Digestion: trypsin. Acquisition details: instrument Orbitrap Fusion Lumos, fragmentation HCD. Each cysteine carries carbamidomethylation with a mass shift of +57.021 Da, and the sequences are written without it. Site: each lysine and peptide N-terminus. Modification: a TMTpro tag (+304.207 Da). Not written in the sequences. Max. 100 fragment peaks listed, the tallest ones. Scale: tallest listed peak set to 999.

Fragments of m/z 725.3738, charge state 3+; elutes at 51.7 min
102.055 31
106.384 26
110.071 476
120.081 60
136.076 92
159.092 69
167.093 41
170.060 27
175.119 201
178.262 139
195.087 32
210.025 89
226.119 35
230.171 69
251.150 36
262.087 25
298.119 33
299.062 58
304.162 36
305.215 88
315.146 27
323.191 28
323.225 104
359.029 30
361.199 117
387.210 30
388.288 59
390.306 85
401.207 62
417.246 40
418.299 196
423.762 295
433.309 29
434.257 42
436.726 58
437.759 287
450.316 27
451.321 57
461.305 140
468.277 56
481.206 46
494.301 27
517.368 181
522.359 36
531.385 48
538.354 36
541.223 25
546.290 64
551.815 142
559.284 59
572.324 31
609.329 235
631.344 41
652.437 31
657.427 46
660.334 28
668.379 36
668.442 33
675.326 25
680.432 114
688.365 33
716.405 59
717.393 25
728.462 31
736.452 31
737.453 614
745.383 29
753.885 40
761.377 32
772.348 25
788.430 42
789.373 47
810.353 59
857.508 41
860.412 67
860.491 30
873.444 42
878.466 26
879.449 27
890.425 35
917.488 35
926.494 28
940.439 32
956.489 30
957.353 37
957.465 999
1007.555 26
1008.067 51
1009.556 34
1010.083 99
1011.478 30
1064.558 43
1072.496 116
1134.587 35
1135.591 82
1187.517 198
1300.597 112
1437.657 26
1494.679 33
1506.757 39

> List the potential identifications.
#1 IVYGHLDDPANQ[Deamidated]EIER (confidence 95%)
#2 IVYGHLDDPAN[Deamidated]QEIER (confidence 5%)
The site of the modification is ambiguous.

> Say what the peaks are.
957.465: y8
737.453: b4
110.071: immonium H
437.759: b5++
609.329: b8++
175.119: y1
1187.517: y10
418.299: b1
517.368: b2
551.815: b7++
1072.496: y9
680.432: b3
1300.597: y11
136.076: immonium Y
305.215: intact tag
390.306: a1
860.412: y7
546.290: y4
789.373: y6
481.206: internal-HLDD
167.093: internal-GH-CO
417.246: y3
304.162: y2
251.150: internal-HL
1494.679: y13
195.087: internal-GH
940.439: y8-NH3
102.055: immonium E
652.437: a3
494.301: b6++
1437.657: y12
675.326: y5
772.348: y6-NH3
541.223: internal-PANQ[Deamidated]E

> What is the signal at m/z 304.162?
m/z 304.162 is assigned as y2, that is, the last 2 residues (ER), charge 1+.